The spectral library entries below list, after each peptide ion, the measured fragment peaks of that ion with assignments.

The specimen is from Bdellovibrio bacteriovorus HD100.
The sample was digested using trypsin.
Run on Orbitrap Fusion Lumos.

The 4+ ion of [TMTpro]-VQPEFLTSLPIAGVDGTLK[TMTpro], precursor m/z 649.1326
532.341(100) <b(2)>,
451.319(98) <y(1)>,
758.436(79) <b(4)>,
226.822(52),
905.504(50) <b(5)>,
564.403(40) <y(2)>,
404.282(30) <b(1)>,
453.255(29),
120.081(28) <imm. F>,
379.722(27),
722.471(24) <y(4)>,
183.149(21) <LP-CO internal>,
837.497(21) <y(5)>,
227.102(19) <PE internal>,
211.144(17) <LP internal>,
646.410(15),
585.828(14),
282.181(14) <PIA internal>,
509.798(14),
1188.648(13) <b(8)-H2O>,
819.485(12) <y(5)-H2O>,
339.202(12) <PIAG internal>,
637.883(11) <y(10)²⁺>,
993.588(11) <y(7)>,
553.296(10) <PIAGVD internal>,
1064.630(9) <y(8)>,
374.170(9) <PEF internal>,
759.498(9),
1018.591(9) <b(6)>,
872.580(9),
560.321(9),
651.372(8),
199.107(8) <PE-CO internal>,
665.451(8) <y(3)>,
438.271(7) <PIAGV internal>,
531.339(7),
704.460(7) <y(4)-H2O>,
266.674(6),
628.879(6) <y(10)-H2O²⁺>,
594.833(6),
551.316(6),
1046.621(6) <y(8)-H2O>,
450.314(6),
305.214(6) <cleaved tag>,
439.260(6),
1301.743(5) <b(9)-H2O>,
365.724(5),
268.129(5),
730.440(5) <a(4)>,
284.160(5),
757.432(5),
266.150(5),
975.582(5) <y(7)-H2O>,
693.354(4),
376.288(4) <a(1)>,
877.505(4) <a(5)>,
230.170(4),
410.277(4),
619.873(4),
904.500(4),
344.196(4),
343.160(3) <AGVD internal>,
745.304(3),
315.200(3)
Est. probability: 0.99

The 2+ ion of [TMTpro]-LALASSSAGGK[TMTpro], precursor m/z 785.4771
226.828(100),
226.812(39),
418.299(26) <b(1)>,
489.337(24) <b(2)>,
1152.656(20) <y(10)>,
968.534(20) <y(8)>,
1414.827(17),
1408.814(17),
565.363(15) <y(3)>,
1411.820(15),
602.419(14) <b(3)>,
451.319(13) <y(1)>,
476.982(11),
636.406(11) <y(4)>,
1156.089(11),
230.170(9),
815.248(9),
615.299(9),
628.224(9),
628.158(9),
243.721(9),
1096.625(9),
248.192(8),
745.321(8),
330.814(8),
427.480(8)
Est. probability: 0.99

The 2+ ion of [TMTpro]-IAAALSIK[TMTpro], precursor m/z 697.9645
451.319(100) <y(1)>,
418.298(93) <b(1)>,
651.435(66) <y(3)>,
631.409(60) <b(4)>,
744.492(53) <b(5)>,
977.629(49) <y(7)>,
1238.799(46),
1233.793(43),
489.334(42) <b(2)>,
226.816(42),
560.372(42) <b(3)>,
305.213(40) <cleaved tag>,
831.526(39) <b(6)>,
764.519(38) <y(4)>,
1236.793(34),
564.404(34) <y(2)>,
390.303(33) <a(1)>,
1235.784(32),
230.170(32),
926.600(30) <b(7)-H2O>,
239.095(27),
835.556(26) <y(5)>,
299.061(23),
225.042(22),
906.596(20) <y(6)>,
688.429(19),
388.287(18),
323.225(18),
813.515(16) <b(6)-H2O>,
221.084(14),
504.309(13),
1165.763(13),
617.394(11),
226.832(11),
1090.718(10),
508.340(10),
413.247(10),
295.102(9),
369.122(9),
468.276(7),
785.397(7),
233.181(7),
579.378(6),
688.958(6) <prec-H2O²⁺>,
518.754(6),
716.501(6) <a(5)>,
803.526(6) <a(6)>,
376.251(6),
982.545(6),
1232.789(6),
745.508(6),
461.731(6),
548.374(5),
693.448(5),
1238.171(5),
581.362(5),
546.393(5) <y(2)-H2O>,
396.221(5),
809.432(5),
962.610(5),
232.176(5),
646.412(4),
976.049(4)
Est. probability: 0.99